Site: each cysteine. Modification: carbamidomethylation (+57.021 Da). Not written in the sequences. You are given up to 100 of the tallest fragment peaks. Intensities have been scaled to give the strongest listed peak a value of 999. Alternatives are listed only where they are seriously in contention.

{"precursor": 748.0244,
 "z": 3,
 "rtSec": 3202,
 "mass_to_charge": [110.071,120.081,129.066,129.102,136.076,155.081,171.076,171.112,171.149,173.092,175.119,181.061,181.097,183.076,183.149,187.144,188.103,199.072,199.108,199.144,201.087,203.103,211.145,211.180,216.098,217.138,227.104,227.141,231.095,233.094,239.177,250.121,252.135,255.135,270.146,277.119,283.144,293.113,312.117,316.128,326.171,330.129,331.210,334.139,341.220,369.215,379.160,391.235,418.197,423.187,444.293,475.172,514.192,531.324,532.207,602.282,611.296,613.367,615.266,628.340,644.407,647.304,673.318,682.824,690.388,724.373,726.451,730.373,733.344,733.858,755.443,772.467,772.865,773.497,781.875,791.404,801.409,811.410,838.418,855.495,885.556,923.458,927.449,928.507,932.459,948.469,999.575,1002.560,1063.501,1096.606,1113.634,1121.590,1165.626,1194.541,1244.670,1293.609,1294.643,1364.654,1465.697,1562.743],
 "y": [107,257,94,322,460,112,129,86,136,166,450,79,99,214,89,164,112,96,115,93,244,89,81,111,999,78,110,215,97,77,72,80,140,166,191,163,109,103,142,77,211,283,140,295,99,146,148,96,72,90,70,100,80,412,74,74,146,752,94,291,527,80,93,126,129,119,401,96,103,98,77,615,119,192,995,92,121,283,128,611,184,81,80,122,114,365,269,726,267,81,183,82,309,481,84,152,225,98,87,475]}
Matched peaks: 175.119: y1 +R | 611.296: y5 | 724.373: y6 +I | 811.410: y7 +S | 948.469: y8 +H | 1063.501: y9 +D | 1194.541: y10 +M | 1293.609: y11 +V | 647.304: y11 2+ | 1364.654: y12 +A | 682.824: y12 2+ | 1465.697: y13 +T | 733.344: y13 2+ | 1562.743: y14 +P | 781.875: y14 2+ | 838.418: y15 2+ +I | 932.459: y17 2+ +ST | 216.098: b2 +TN | 379.160: b3 +Y | 772.865: y14-H2O 2+ | 923.458: y17-H2O 2+ | 199.072: b2-NH3 | 188.103: a2 | 252.135: internal PTA-H2O | 270.146: internal PTA | 369.215: internal PTAV | 110.071: immonium H | 120.081: immonium F | 136.076: immonium Y
Candidate: TNYSTIPTAVMDHSISAFMR (99%)
Modifications: none
Formula: C97H152N26O31S2
Matched intensity: 37%
Bonds covered: 14 of 19
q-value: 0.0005
Protein: Sulfotransferase 1A1 (SULT1A1, P50227)
Position in protein: 238-257
Organism: Bos taurus
Observed mass: 2241.051 Da
Peptide ends: one end was not made by the enzyme

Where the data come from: The sample is from Bos taurus. The sample: strain: Holstein; material: rumen epithelium. Peptides were generated by digestion with trypsin. The spectra come from Q Exactive HF, and fragmentation was by HCD.